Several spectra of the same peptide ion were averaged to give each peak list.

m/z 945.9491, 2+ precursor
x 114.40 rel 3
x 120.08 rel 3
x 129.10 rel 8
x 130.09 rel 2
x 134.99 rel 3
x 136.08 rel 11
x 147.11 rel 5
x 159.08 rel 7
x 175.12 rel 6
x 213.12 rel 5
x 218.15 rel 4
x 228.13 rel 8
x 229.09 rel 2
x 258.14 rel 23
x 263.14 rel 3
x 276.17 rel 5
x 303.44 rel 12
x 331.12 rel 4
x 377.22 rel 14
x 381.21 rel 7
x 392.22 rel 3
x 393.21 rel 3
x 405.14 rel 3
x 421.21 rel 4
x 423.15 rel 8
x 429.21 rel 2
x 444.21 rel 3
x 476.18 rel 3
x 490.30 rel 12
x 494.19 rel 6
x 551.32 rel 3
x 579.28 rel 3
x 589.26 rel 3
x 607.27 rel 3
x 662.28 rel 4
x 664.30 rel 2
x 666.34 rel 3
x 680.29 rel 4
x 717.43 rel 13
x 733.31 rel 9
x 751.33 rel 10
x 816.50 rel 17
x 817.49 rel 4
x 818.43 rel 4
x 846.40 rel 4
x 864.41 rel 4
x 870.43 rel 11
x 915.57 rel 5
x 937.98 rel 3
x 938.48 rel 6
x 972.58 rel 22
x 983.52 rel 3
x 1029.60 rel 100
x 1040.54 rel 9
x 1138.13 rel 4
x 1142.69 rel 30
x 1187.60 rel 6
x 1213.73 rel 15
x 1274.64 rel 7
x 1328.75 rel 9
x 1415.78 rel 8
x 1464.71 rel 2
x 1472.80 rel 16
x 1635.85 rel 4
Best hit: LN(deam)N(deam)SWSFGLGFDAVYAK
Chance of being right: 90%
Other candidates: none found
Mods: deamidation on N2 and deamidation on N3
Theoretical neutral mass: 1889.8836 Da
Backbone bonds with an ion: 10 of 16
Ions assigned: 120.08 is F immonium, 129.10 is y1-H2O, 130.09 is y1-NH3, 136.08 is Y immonium, 147.11 is y1, 218.15 is y2, 381.21 is y3, 551.32 is y5, 666.34 is y6, 870.43 is y8, 983.52 is y9, 1040.54 is y10, 1187.60 is y11, 1274.64 is y12

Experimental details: The sample analysed here came from Escherichia coli. Ion dissociation was performed by HCD.